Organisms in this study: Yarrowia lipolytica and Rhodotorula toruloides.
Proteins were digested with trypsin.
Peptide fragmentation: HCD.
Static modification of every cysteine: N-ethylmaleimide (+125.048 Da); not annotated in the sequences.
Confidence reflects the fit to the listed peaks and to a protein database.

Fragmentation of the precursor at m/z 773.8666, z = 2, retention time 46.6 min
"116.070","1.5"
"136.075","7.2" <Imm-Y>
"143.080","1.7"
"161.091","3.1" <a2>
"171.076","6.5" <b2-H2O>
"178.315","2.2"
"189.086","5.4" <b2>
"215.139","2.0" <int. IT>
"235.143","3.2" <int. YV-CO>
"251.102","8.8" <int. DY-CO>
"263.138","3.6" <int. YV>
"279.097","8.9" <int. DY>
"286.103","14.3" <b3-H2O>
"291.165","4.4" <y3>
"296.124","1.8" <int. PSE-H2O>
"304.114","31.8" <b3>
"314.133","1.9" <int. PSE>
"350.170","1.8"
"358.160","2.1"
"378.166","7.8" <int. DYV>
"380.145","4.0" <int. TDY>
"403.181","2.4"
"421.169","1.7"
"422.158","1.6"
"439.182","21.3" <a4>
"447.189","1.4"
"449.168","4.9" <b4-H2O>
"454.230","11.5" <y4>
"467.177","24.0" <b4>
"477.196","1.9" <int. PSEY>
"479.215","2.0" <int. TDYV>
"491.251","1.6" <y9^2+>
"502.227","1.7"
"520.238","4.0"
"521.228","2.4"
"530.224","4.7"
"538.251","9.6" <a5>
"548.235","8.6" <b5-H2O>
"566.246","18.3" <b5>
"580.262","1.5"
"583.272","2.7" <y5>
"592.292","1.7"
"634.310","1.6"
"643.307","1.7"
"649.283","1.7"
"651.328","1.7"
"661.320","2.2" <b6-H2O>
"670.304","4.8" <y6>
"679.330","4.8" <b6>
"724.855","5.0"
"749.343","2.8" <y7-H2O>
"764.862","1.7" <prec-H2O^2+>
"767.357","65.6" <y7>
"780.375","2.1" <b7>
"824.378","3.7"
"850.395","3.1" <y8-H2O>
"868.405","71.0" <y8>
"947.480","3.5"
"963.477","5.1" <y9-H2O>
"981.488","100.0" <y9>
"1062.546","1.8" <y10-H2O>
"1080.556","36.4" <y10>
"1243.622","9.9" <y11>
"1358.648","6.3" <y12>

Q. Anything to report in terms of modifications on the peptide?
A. No reportable modification.

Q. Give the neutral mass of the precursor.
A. 1545.719 Da, found by subtracting 1.00728 from the m/z and multiplying the difference by 2.

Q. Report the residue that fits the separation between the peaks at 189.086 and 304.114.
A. The observed gap, 115.028, agrees with the residue mass of aspartate (D), 115.027.

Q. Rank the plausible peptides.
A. STDYVITPSEYGSK
Confidence: 99%